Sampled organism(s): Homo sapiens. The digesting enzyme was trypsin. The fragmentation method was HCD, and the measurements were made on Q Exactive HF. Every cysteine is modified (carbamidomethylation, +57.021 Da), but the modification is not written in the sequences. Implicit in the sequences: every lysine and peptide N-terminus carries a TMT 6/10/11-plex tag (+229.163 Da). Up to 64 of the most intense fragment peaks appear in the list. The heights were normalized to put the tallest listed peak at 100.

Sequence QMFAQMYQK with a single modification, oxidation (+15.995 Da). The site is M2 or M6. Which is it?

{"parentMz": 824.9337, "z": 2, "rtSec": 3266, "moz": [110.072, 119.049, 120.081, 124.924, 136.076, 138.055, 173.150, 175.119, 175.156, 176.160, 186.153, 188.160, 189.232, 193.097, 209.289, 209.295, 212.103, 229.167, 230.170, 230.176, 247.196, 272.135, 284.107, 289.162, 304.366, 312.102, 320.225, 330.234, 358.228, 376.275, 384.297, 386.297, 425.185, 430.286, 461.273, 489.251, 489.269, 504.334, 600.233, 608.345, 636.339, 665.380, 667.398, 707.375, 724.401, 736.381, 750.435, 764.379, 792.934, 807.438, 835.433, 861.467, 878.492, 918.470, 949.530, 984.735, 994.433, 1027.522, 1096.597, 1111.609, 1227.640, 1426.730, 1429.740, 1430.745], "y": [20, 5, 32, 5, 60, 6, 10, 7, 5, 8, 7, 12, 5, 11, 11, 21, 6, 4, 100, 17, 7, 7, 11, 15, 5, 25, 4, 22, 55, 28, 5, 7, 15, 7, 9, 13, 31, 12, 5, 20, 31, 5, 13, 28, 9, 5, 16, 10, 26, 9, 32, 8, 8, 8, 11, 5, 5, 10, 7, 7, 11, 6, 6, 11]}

Checked against b2 at 489.269, b3 at 636.339 and b5 at 835.433: M6 fits, no fit for M2. Modified at M6: QMFAQM(ox)YQK.

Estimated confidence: very strong, 99%
Ion assignments: 120.081 imm(F) | 136.076 imm(Y) | 230.170 intact tag | 330.234 a1 | 358.228 b1 | 376.275 y1 | 461.273 a2 | 489.269 b2 | 504.334 y2 | 608.345 a3 | 636.339 b3 | 667.398 y3 | 707.375 b4 | 750.435 y4-CH4SO | 792.934 precursor-CH4SO^2 | 807.438 a5 | 835.433 b5 | 878.492 y5-CH4SO | 918.470 b6-CH4SO | 949.530 y6-CH4SO | 1096.597 y7-CH4SO | 1227.640 y8-CH4SO